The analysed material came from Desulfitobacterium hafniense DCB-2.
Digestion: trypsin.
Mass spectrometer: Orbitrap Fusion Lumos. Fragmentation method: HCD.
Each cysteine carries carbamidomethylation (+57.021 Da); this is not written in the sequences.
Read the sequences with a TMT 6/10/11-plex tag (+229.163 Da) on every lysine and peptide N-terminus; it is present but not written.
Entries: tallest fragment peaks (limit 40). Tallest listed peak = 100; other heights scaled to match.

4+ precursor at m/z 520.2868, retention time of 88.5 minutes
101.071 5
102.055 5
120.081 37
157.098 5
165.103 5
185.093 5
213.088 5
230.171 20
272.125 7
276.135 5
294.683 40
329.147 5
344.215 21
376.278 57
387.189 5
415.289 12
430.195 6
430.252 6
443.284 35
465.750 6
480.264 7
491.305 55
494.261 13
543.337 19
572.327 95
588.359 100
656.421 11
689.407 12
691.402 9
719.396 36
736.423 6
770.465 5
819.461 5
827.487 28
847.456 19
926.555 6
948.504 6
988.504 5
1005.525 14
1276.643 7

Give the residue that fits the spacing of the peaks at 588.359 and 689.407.
Difference 101.048, in line with threonine (T) (residue mass 101.048).

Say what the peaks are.
376.278 y1 | 491.305 y2 | 588.359 y3 | 294.683 y3++ | 689.407 y4 | 344.215 b1 | 443.284 b2 | 572.327 b3 | 719.396 b4 | 847.456 b5 | 948.504 b6 | 1005.525 b7 | 1276.643 b10 | 988.504 b7-NH3 | 415.289 a2 | 691.402 a4 | 819.461 a5 | 157.098 int. GV | 185.093 int. PD-CO | 213.088 int. PD | 272.125 int. VGD | 276.135 int. FQ | 329.147 int. GVGD | 387.189 int. GDIT | 101.071 Q immonium | 102.055 E immonium | 120.081 F immonium | 230.171 whole tag

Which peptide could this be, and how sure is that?
NVEFQTGVGDITPDK
Match probability: 99%